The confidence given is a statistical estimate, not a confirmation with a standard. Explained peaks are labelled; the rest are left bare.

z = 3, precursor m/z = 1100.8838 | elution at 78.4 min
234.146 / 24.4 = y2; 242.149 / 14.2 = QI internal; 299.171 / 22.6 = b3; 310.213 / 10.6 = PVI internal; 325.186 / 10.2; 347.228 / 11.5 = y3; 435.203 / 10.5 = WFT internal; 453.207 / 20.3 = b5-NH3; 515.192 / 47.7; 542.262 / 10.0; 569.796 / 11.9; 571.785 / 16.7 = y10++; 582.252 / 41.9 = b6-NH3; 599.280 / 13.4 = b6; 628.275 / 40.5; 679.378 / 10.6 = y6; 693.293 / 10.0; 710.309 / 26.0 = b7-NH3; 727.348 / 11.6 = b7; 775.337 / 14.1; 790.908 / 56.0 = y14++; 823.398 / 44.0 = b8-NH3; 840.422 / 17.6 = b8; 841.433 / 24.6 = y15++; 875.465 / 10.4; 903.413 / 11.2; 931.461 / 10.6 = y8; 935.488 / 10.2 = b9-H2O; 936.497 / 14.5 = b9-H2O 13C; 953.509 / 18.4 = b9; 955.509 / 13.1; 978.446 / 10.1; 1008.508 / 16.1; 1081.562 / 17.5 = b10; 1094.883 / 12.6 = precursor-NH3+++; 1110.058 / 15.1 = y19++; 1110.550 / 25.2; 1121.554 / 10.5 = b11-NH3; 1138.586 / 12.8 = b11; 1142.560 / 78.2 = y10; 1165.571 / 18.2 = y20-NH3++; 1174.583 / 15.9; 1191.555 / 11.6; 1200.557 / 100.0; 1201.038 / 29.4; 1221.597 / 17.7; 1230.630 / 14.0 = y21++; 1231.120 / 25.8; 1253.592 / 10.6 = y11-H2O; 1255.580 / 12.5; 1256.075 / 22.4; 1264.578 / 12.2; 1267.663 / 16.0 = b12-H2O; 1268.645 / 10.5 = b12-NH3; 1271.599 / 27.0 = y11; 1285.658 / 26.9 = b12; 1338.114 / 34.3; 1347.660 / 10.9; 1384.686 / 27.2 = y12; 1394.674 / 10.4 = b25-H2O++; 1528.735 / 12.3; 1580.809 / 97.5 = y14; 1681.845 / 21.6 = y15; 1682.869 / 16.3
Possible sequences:
* QGIGNEQIIQGFWFTPVIEPNHDNAFISK selected as M+1 (possible)
Measured neutral mass: 3299.630 Da (M+1 peak)

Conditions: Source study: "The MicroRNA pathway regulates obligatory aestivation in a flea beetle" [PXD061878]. The sample was prepared from Psylliodes chrysocephalus. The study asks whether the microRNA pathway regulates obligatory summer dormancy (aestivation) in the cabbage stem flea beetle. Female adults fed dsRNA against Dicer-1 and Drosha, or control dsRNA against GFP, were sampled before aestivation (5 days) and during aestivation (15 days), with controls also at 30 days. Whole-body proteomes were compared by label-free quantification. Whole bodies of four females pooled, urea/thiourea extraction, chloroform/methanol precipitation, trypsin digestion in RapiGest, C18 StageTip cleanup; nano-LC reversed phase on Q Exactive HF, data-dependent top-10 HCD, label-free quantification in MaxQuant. Experimental condition: material: whole body, adult females (pool of 4). The sample was digested using trypsin. Fragmentation = HCD.